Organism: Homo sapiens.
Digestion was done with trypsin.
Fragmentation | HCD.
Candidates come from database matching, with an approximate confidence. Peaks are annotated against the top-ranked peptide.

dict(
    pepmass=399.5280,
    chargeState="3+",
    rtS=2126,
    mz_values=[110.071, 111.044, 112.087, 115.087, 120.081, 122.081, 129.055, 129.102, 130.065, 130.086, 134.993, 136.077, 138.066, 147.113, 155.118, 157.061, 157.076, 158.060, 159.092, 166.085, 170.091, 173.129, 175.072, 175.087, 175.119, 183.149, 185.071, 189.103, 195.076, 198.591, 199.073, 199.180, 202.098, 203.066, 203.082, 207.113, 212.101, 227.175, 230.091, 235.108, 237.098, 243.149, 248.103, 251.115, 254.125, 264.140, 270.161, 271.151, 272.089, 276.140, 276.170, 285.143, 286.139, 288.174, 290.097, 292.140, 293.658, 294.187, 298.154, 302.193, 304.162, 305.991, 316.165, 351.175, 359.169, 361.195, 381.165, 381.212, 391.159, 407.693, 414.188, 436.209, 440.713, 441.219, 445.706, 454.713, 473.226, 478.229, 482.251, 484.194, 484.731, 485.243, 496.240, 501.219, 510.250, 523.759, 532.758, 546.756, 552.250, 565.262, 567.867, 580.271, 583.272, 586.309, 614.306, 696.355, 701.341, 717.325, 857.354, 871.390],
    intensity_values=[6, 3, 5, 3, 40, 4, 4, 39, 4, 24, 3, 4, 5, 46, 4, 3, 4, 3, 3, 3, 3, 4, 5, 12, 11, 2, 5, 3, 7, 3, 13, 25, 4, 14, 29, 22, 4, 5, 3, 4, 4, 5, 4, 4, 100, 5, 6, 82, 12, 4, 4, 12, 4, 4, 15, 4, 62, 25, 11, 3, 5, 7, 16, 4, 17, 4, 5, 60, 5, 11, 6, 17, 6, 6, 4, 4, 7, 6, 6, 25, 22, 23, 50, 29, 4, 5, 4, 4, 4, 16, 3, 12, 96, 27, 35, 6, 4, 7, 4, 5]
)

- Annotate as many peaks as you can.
  y1 +K = 147.113; y2 +F = 294.187; y3 +S = 381.212; y4 +D = 496.240; y5 +S = 583.272; y5 2+ = 292.140; y6 +L = 696.355; b3 +(+43.01)-N(+0.98)RW = 501.219; b3 2+ = 251.115; b4 +L = 614.306; b5 +S = 701.341; b5 2+ = 351.175; y1-H2O = 129.102; y1-NH3 = 130.086; y2-H2O = 276.170; y4-H2O = 478.229; y5-H2O = 565.262; b3-NH3 = 484.194; a3 = 473.226; a4 = 586.309; int. SDS-H2O = 272.089; int. SDS = 290.097; R-NH3 immonium = 112.087; F immonium = 120.081; W immonium = 159.092

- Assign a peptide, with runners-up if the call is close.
  (+43.01)-N(+0.98)RWLSDSFK
Assignment confidence: 0.99

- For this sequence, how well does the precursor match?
  The theoretical m/z is 399.5280, which gives an error of 0.0 ppm.

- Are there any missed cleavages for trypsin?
  The enzyme failed to cut after R2, giving a count of 1.

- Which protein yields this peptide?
  Mitoguardin 2 (MIGA2, Q7L4E1), residues 458 to 466.